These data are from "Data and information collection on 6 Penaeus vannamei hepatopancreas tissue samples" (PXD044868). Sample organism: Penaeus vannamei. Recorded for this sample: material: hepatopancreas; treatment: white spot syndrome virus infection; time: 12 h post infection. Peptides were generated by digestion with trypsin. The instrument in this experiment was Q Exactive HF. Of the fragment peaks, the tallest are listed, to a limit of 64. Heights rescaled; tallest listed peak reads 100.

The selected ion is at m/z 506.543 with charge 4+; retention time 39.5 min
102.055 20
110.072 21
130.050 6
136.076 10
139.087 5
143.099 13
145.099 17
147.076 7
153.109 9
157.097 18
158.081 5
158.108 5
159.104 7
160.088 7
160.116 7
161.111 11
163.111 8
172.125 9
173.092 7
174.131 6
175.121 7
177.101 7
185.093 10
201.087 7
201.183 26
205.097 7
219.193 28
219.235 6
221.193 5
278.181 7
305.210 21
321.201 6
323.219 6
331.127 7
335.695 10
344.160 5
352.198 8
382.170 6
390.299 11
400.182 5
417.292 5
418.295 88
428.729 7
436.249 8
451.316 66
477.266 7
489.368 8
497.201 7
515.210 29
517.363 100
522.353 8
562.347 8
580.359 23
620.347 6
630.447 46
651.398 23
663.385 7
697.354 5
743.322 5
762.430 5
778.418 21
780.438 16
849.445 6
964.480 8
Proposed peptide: [+304.2054]-LVLPSSQDVEAEK[+304.2054] (0.99)
Theoretical neutral mass: 2022.1458 Da
Share of listed intensity explained: 57%
Bonds covered: 7 of 12
From protein: Beta-thymosin 3 (C7M84_021315, A0A423U8V3)
Organism: Penaeus vannamei
Neutral mass: 2022.143 Da
Interpreted peaks: immonium E 102.055 | internal PS-CO 157.097 | internal EA-CO 173.092 | internal PS 185.093 | internal EA 201.087 | tag ion 305.210 | a1 390.299 | internal PSSQ 400.182 | b1 418.295 | y1 451.316 | a2 489.368 | internal PSSQD 515.210 | b2 517.363 | y2-H2O 562.347 | y2 580.359 | b3 630.447 | y3 651.398 | y10++ 697.354 | y4-H2O 762.430 | y4 780.438